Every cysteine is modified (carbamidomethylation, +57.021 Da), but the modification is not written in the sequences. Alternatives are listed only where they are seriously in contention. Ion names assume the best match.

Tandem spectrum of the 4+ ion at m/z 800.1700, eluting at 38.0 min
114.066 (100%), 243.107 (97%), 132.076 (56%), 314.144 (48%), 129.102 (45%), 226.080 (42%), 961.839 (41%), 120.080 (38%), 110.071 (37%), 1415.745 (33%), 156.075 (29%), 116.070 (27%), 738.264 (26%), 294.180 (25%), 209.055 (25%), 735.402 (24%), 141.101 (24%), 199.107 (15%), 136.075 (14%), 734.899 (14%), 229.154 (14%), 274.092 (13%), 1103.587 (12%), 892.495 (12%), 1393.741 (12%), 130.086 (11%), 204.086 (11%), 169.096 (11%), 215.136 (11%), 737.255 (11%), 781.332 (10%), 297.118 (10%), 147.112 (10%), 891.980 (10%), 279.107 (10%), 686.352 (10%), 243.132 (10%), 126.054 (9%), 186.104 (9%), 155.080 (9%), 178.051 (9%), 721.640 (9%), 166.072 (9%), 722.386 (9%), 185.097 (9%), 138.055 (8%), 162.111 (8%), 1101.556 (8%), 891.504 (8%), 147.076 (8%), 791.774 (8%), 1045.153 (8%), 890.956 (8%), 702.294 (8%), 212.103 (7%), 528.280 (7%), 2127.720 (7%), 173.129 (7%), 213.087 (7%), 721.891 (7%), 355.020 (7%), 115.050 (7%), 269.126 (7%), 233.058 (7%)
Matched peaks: 120.080 immonium F | 129.102 y1-H2O | 130.086 y1-NH3 | 136.075 immonium Y | 147.112 y1 | 226.080 b2-NH3 | 243.107 b2 | 294.180 y2 | 297.118 b3-NH3 | 314.144 b3 | 528.280 int PPGLY | 891.980 y16 2+ | 961.839 y26 3+ | 1103.587 y9 | 1393.741 y25 2+ | 1415.745 y12
Suggested sequence: NQAPPGLYTKTQDPAKAPNTPDILEIEFK picked at isotope +1 (very likely, 90%)
PTMs: none
Explained intensity: 39%
Bonds covered: 8 of 28
Source protein: Argininosuccinate synthase (ASS1, P00966)
Species: Homo sapiens
Observed mass: 3196.651 Da (M+1 peak)

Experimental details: The sample derives from Homo sapiens. Sample conditions: material: urine; clinical group: healthy; extract: endogenous peptide fraction (ultrafiltrate); fraction: fraction 7-9; method: LC-MS/MS, Q Exactive. Fragmentation technique: HCD.